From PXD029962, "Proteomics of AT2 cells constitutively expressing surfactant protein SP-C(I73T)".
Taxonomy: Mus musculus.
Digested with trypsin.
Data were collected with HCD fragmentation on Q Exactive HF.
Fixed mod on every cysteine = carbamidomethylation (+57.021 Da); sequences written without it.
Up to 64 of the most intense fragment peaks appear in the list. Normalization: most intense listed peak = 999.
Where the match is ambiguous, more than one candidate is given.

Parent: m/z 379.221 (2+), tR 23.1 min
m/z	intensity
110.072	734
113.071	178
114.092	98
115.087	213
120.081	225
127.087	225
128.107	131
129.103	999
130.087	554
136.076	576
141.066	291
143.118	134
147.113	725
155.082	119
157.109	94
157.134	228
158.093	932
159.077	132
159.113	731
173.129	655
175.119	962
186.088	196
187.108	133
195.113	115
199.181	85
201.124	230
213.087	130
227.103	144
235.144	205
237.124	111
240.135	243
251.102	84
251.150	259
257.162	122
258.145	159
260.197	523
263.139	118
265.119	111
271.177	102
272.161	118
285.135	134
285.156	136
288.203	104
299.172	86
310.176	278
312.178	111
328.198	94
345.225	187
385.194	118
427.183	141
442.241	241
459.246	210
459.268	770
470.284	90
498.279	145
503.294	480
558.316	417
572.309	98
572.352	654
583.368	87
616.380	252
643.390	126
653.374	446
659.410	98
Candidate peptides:
- NALNGIR, 0.99
Modifications: none | Molecular formula: C31H56N12O10 | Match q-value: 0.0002 | Observed mass: 756.427 Da
Marked peaks: 157.109 (y1-H2O), 158.093 (a2), 175.119 (y1), 186.088 (b2), 271.177 (a3), 285.156 (int. LNG), 288.203 (y2), 299.172 (b3), 328.198 (y3-NH3), 345.225 (y3), 442.241 (y4-NH3), 459.268 (y4), 572.352 (y5), 643.390 (y6)